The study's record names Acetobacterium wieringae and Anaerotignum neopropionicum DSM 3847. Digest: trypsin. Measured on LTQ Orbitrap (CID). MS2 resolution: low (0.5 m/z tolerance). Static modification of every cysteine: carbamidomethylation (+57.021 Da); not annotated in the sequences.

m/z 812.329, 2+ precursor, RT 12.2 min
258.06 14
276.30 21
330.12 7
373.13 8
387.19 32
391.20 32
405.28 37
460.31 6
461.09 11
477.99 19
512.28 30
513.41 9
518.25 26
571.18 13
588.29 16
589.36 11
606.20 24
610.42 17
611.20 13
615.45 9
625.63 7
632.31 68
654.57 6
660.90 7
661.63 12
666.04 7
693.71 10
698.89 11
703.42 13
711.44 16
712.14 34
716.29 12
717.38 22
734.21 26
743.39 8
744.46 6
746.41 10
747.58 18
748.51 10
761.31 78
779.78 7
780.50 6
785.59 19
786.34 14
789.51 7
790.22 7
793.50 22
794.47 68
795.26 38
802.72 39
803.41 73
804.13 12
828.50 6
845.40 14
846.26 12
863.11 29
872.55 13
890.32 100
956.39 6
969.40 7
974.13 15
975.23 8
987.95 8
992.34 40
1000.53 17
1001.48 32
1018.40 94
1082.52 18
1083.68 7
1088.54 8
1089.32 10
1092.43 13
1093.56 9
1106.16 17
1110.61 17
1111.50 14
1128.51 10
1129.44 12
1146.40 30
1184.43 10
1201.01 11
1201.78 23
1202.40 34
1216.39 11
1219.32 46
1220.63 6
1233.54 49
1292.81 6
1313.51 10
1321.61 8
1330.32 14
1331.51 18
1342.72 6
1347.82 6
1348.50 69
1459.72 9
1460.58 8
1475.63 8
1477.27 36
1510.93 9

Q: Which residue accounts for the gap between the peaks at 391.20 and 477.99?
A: The two peaks differ by 86.79; this matches serine (S), residue mass 87.03.

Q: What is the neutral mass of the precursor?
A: Using (m/z − 1.00728) × 2, the mass is 1622.643 Da.

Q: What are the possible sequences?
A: CDDSQQEENLEEK (confident, 99%)

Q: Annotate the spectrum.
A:
* 405.28 = y3
* 518.25 = y4
* 632.31 = y5
* 761.31 = y6
* 890.32 = y7
* 1018.40 = y8
* 1146.40 = y9
* 1233.54 = y10
* 391.20 = b3
* 477.99 = b4
* 606.20 = b5
* 734.21 = b6
* 863.11 = b7
* 992.34 = b8
* 1219.32 = b10
* 387.19 = y3-H2O
* 1128.51 = y9-H2O
* 1129.44 = y9-NH3
* 258.06 = b2-H2O
* 373.13 = b3-H2O
* 716.29 = b6-H2O
* 1089.32 = b9-NH3
* 1202.40 = b10-NH3
* 1331.51 = y11-NH3 or b11-NH3
* 1348.50 = y11 or b11
* 803.41 = parent-H2O++

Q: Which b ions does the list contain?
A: b3, b4, b5, b6, b7, b8 and b10.

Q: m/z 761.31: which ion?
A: Ion: y6. m/z: 761.31. Corresponds to the last 6 residues (ENLEEK), charge 1+.